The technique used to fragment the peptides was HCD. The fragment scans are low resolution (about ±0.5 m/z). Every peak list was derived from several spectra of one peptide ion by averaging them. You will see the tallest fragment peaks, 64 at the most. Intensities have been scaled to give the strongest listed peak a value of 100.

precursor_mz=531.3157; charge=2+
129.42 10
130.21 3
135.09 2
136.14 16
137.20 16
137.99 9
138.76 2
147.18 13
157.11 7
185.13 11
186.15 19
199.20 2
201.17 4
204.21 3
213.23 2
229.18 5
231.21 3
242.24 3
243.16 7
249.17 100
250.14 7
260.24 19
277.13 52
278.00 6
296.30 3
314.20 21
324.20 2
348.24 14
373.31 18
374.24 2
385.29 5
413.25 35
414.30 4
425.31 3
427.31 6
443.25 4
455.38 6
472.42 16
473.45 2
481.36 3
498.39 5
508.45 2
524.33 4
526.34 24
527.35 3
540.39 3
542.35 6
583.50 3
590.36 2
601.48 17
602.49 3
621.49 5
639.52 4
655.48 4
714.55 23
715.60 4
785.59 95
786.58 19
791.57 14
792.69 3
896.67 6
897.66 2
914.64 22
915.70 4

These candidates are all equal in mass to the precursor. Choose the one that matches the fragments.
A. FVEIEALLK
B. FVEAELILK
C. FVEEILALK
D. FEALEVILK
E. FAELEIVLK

D - FEALEVILK. Matched b and y ion counts: 5 for A, 5 for B, 4 for C, 11 for D and 9 for E.

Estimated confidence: confident, 99%
Peak assignments: y1 at 147.18, y2-H2O at 242.24, y2-NH3 at 243.16, a2 at 249.17, y2 at 260.24, b2 at 277.13, b3 at 348.24, y3 at 373.31, y3+i at 374.24, b4-H2O at 443.25, y4-NH3 at 455.38, y4 at 472.42, y4+i at 473.45, y5-H2O at 583.50, b5 at 590.36, y5 at 601.48, y5+i at 602.49, y6 at 714.55, y6+i at 715.60, y7 at 785.59, y7+i at 786.58, y8-H2O at 896.67, y8 at 914.64